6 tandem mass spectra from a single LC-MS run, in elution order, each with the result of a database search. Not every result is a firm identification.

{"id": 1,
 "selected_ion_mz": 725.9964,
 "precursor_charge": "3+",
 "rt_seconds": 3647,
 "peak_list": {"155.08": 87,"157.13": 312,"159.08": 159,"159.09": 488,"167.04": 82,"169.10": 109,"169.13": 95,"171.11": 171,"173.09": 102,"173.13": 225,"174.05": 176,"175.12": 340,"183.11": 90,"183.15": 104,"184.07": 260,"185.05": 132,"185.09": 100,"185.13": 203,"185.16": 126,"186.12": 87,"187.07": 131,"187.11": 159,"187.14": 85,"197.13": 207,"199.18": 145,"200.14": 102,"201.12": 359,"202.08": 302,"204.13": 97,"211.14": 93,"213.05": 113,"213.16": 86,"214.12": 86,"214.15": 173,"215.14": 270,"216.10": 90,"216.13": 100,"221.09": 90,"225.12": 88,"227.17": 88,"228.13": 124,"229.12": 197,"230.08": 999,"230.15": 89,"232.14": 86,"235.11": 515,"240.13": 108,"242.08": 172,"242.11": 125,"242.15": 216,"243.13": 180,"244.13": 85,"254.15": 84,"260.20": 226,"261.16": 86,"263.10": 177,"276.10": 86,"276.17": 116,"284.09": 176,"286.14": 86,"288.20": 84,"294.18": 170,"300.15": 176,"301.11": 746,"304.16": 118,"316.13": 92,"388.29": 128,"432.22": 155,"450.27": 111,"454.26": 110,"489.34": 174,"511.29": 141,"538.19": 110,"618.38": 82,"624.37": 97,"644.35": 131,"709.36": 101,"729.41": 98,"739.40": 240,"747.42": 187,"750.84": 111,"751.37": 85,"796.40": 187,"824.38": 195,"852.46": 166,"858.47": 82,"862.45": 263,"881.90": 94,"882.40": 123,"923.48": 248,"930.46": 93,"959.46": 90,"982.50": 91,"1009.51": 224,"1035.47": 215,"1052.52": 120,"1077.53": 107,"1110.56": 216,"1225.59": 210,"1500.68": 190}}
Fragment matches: 230.08 = b2, 301.11 = b3, 159.09 = W immonium, 202.08 = a2, 862.45 = y7, 260.20 = y2, 1009.51 = y8, 1110.56 = y9, 1225.59 = y10, 824.38 = y13²⁺, 1500.68 = y12, 747.42 = y6, 284.09 = b3-NH3, 300.15 = internal DAI, 489.34 = y4, 388.29 = y3, 213.05 = b2-NH3, 750.84 = y12²⁺, 538.19 = internal DFGW[Dioxidation], 729.41 = y6-H2O, 618.38 = y5
Rank 1: NDAIDFGW[Dioxidation]DTFDEETKLK
Assignment confidence: 0.90
Measured neutral mass: 2174.967 Da

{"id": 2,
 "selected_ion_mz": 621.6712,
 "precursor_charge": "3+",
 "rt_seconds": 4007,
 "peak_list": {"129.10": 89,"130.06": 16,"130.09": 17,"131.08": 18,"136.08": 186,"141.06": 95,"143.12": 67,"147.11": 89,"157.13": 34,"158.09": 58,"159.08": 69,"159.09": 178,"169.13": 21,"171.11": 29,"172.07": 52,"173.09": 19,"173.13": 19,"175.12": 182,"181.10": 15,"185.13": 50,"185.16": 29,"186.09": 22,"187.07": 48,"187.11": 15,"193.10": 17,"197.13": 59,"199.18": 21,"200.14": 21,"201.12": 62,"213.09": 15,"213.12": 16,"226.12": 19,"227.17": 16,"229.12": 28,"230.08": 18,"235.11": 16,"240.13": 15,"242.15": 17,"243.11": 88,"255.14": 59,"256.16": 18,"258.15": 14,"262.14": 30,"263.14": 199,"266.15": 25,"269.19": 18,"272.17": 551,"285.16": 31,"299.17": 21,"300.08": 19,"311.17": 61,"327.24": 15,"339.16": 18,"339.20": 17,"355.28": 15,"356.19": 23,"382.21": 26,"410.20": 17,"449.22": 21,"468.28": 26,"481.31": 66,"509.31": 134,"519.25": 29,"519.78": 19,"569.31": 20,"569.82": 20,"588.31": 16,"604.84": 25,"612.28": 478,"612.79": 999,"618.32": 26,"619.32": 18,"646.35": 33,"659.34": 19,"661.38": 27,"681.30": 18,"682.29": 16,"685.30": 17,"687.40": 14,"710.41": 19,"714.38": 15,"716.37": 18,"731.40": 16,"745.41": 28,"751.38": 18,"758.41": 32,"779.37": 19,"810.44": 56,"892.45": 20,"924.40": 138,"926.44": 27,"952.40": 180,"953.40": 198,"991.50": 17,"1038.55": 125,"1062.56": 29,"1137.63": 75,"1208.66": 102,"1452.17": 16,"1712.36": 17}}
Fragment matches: 1038.55 = y8, 1208.66 = y10, 129.10 = y1-H2O, 147.11 = y1, 1137.63 = y9, 159.08 = a2, 810.44 = y6, 187.07 = b2, 262.14 = y2, 745.41 = y13-NH3²⁺, 661.38 = y11²⁺, 604.84 = y10²⁺, 569.82 = y9²⁺+i, 569.31 = y9²⁺, 519.78 = y8²⁺, 339.16 = b4-H2O, 130.09 = y1-NH3
Rank 1: ADLGNALAVLDQH[Carbamidomethyl]LLDK
Assignment confidence: 0.35
Measured neutral mass: 1861.992 Da

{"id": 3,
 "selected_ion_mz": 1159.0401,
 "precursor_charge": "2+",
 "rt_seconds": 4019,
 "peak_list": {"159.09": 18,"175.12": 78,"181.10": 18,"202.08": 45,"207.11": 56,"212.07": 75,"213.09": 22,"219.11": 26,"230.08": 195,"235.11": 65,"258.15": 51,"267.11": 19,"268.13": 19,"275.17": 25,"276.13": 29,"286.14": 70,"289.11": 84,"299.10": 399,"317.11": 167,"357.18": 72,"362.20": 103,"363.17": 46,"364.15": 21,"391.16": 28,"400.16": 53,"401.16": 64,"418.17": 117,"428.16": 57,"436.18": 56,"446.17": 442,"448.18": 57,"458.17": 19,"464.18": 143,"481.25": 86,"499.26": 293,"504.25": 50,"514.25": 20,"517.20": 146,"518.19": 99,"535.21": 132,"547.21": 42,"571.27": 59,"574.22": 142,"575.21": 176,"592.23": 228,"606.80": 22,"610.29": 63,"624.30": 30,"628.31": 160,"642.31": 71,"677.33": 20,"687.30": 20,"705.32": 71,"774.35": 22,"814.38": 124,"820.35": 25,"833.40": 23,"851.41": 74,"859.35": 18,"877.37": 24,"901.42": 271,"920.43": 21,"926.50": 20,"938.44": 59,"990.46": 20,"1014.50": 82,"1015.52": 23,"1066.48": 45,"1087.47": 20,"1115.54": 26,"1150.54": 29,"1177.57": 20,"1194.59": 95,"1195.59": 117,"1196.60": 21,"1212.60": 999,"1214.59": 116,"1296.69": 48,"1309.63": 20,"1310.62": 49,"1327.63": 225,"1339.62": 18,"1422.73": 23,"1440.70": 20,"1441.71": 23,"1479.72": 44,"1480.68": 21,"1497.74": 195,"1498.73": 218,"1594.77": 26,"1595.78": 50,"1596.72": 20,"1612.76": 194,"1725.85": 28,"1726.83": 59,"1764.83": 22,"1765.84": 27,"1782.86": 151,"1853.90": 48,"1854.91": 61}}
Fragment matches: 1212.60 = y10, 446.17 = b4-H2O, 299.10 = b3-H2O, 499.26 = y4, 901.42 = y7, 592.23 = b6, 1327.63 = y11, 1498.73 = y13+i, 230.08 = b2, 1497.74 = y13, 1612.76 = y14, 317.11 = b3, 628.31 = y5, 1782.86 = y16, 517.20 = b5-H2O, 464.18 = b4, 574.22 = b6-H2O, 535.21 = b5, 814.38 = y6, 1195.59 = y10-NH3, 362.20 = y3, 1194.59 = y10-H2O, 481.25 = y4-H2O, 289.11 = a3, 1014.50 = y8, 212.07 = b2-H2O, 357.18 = internal AGLD, 705.32 = b7, 286.14 = internal GLD, 235.11 = internal SF, 401.16 = internal DGLD, 610.29 = y5-H2O, 1854.91 = y17+i, 436.18 = a4, 207.11 = internal SF-CO, 258.15 = y2-NH3, 1853.90 = y17, 363.17 = internal GSFA, 202.08 = a2, 1479.72 = y13-H2O, 276.13 = internal FAG, 1725.85 = y15, 1765.84 = y16-NH3, 219.11 = internal FA, 1115.54 = y9, 275.17 = y2, 820.35 = b8, 877.37 = b9, 1441.71 = y12+i, 1764.83 = y16-H2O, 606.80 = y10²⁺, 213.09 = internal DP, 1440.70 = y12, 1309.63 = y11-H2O, 677.33 = a7, 990.46 = b10, 1087.47 = b11-H2O, 687.30 = b7-H2O, 267.11 = internal EH, 159.09 = W immonium, 859.35 = b9-H2O
Rank 1: [Carbamidomethyl]-DGSFAGLDGLDPTLSWEHSQK
Assignment confidence: 0.40
Other contenders: D[Carbamidomethyl]GSFAGLDGLDPTLSWEHSQK (0.30)
Same sequence; the site is what is uncertain.
Measured neutral mass: 2316.066 Da

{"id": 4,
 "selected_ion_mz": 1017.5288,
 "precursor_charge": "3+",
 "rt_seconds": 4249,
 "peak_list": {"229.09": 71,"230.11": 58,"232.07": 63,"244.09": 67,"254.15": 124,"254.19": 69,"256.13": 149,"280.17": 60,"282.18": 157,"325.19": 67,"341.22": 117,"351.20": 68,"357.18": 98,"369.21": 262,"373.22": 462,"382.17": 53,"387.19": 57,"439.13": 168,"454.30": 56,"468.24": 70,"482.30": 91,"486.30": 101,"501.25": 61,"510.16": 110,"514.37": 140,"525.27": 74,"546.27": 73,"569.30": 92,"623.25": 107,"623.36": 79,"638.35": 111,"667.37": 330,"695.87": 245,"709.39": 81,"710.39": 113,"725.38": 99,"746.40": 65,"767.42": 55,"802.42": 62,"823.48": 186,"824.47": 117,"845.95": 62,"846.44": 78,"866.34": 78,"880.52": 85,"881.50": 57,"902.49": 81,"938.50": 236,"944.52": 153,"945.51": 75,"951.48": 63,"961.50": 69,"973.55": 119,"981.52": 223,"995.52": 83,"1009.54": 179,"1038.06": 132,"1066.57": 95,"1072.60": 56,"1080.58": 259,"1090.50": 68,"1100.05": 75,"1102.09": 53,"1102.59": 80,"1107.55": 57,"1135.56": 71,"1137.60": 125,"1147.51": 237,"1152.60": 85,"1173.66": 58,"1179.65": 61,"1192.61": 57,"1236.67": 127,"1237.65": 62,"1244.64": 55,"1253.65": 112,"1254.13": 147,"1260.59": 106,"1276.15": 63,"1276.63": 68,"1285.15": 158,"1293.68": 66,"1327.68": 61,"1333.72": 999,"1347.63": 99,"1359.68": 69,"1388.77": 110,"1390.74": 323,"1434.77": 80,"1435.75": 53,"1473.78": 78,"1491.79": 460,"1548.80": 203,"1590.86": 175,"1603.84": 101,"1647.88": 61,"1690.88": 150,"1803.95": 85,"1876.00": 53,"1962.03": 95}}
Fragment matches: 1333.72 = y13, 373.22 = y3, 1491.79 = y15, 667.37 = y13²⁺, 369.21 = b4, 1080.58 = y10, 938.50 = y8, 823.48 = y7, 1009.54 = y9, 1590.86 = y16, 1285.15 = y24²⁺, 282.18 = internal PAI, 256.13 = internal SPA, 1236.67 = y12, 254.15 = internal PGV, 341.22 = a4, 710.39 = y6, 486.30 = y4, 1347.63 = b12, 357.18 = internal VAAD, 482.30 = b5, 1434.77 = y14, 623.36 = y5, 1473.78 = y15-H2O, 1100.05 = y20²⁺, 1135.56 = y21²⁺, 468.24 = internal PAIGE, 1276.63 = y24-NH3²⁺, 351.20 = b4-H2O, 325.19 = internal PGVA, 746.40 = y15²⁺, 232.07 = internal AC[Carbamidomethyl], 1276.15 = y24-H2O²⁺, 1179.65 = y11, 280.17 = b3-H2O, 387.19 = internal ADLS, 454.30 = a5, 1876.00 = y18
Rank 1: LSPAIGELAC[Carbamidomethyl]YD[Carbamidomethyl]IVGTPGVAADLSHIPTR
Assignment confidence: 0.70
Measured neutral mass: 3049.565 Da

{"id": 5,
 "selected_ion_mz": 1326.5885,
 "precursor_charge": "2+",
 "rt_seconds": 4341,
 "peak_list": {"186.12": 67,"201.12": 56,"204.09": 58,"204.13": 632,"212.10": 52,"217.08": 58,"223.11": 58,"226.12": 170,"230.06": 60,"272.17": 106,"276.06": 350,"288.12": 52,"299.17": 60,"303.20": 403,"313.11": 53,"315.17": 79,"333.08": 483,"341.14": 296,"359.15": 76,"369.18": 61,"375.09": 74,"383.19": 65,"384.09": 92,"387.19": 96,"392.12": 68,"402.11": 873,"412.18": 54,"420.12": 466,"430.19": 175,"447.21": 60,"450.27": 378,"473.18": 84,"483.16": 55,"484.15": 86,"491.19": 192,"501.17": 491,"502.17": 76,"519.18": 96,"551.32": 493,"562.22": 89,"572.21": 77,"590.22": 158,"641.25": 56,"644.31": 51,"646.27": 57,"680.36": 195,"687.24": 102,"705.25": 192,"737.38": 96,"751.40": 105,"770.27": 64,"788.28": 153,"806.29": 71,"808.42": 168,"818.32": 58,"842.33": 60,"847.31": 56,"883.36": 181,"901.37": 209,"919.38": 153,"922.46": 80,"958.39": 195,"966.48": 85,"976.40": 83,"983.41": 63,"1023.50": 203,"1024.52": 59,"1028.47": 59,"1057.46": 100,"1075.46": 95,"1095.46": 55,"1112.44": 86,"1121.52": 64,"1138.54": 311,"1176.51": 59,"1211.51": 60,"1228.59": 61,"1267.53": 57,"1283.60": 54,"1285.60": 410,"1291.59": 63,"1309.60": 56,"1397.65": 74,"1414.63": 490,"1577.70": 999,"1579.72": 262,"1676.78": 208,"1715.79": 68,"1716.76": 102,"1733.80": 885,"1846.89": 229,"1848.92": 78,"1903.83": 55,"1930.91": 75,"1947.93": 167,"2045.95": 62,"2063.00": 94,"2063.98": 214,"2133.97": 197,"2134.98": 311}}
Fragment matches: 1577.70 = y13, 1733.80 = y15, 402.11 = b4-H2O, 204.13 = y2, 551.32 = y5, 501.17 = b5-H2O, 1414.63 = y12, 333.08 = b3, 420.12 = b4, 1285.60 = y11, 303.20 = y3, 450.27 = y4, 276.06 = b2, 1138.54 = y10, 2134.98 = y19+i, 341.14 = internal AE[Carbamidomethyl]T-H2O, 1846.89 = y16, 901.37 = b9-H2O, 1676.78 = y14, 1023.50 = y9, 2133.97 = y19, 958.39 = b10-H2O, 491.19 = a5, 705.25 = b7, 808.42 = y7, 1947.93 = y17, 590.22 = b6, 788.28 = b8-H2O, 919.38 = b9, 687.24 = b7-H2O, 1716.76 = y15-NH3, 1057.46 = b11-H2O, 387.19 = internal VADT, 737.38 = y6, 519.18 = b5, 1075.46 = b11, 562.22 = a6, 976.40 = b10, 922.46 = y8, 315.17 = internal GSVA, 572.21 = b6-H2O, 359.15 = internal AE[Carbamidomethyl]T, 1930.91 = y17-NH3, 806.29 = b8, 392.12 = a4, 1715.79 = y15-H2O, 186.12 = y2-H2O, 1121.52 = y10-NH3, 2045.95 = y18-NH3, 217.08 = internal DT, 288.12 = internal E[Carbamidomethyl]T
Rank 1: C[Carbamidomethyl]DGSVADTLGVYEFDTNAE[Carbamidomethyl]TFVGK
Assignment confidence: 0.50
Measured neutral mass: 2651.162 Da

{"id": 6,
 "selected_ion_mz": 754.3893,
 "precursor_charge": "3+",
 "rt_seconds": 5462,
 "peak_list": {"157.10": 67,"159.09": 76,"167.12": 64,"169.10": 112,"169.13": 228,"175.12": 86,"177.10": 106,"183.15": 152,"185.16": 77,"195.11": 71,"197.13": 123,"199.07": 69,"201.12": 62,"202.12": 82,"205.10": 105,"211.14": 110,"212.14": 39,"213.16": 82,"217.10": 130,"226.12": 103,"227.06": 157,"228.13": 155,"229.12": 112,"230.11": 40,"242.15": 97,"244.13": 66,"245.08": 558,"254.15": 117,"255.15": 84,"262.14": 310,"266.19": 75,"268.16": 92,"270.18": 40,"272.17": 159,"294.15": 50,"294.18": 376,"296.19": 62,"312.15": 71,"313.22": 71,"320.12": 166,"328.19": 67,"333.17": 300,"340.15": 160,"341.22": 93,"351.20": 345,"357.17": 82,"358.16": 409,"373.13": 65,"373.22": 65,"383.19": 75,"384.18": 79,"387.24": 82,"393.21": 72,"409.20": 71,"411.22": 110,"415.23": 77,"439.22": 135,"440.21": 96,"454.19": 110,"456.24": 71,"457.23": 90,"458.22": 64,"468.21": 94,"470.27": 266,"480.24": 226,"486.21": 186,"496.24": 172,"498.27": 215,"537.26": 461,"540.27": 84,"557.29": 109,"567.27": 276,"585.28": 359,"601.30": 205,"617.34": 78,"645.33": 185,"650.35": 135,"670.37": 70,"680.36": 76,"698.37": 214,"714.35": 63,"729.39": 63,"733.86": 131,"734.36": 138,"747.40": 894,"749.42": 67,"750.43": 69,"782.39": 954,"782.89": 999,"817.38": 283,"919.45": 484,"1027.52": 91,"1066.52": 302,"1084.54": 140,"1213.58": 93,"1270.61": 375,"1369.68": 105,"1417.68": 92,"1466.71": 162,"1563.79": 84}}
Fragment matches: 782.89 = y14²⁺+i, 782.39 = y14²⁺, 747.40 = y7, 245.08 = b2, 919.45 = y8, 537.26 = y5, 358.16 = b3, 294.18 = internal PPV, 1270.61 = y11, 585.28 = b6, 351.20 = internal PPVG, 262.14 = y2, 1066.52 = y9, 333.17 = y3, 567.27 = b6-H2O, 169.13 = internal PV-CO, 480.24 = y4, 498.27 = internal PPVGF, 698.37 = b7, 601.30 = internal PLGFAD, 645.33 = internal PPVGFF, 496.24 = b5-H2O, 320.12 = internal FD[Carbamidomethyl], 1466.71 = y13, 340.15 = b3-H2O, 227.06 = b2-H2O, 228.13 = internal VGA, 183.15 = internal IP-CO, 734.36 = y13²⁺+i, 650.35 = y6, 439.22 = b4-H2O, 733.86 = y13²⁺, 197.13 = internal PV, 254.15 = internal PVG, 229.12 = internal DL, 211.14 = internal IP, 557.29 = a6, 177.10 = internal GF-CO, 1369.68 = y12, 205.10 = internal GF, 242.15 = internal GAI, 440.21 = internal D[Carbamidomethyl]PLG, 341.22 = internal LVGA, 1213.58 = y10, 268.16 = internal PLG, 457.23 = b4, 1563.79 = y14, 213.16 = internal LV, 185.16 = internal LV-CO, 415.23 = internal PLGF, 680.36 = b7-H2O, 383.19 = internal D[Carbamidomethyl]PL, 195.11 = internal PP, 670.37 = a7, 328.19 = internal DLV, 157.10 = internal VG, 244.13 = y2-H2O, 167.12 = internal PP-CO, 729.39 = y7-H2O, 201.12 = internal DL-CO, 270.18 = internal LVG
Rank 1: EDLVGAIPPVGFFD[Carbamidomethyl]PLGFADK
Assignment confidence: 0.90
Measured neutral mass: 2260.146 Da

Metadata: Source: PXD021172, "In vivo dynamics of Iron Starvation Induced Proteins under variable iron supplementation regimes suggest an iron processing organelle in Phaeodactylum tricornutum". The analysed material came from Phaeodactylum tricornutum. Recorded for this sample: material: cells. The protease used was trypsin. Spectra were acquired on Q Exactive Plus.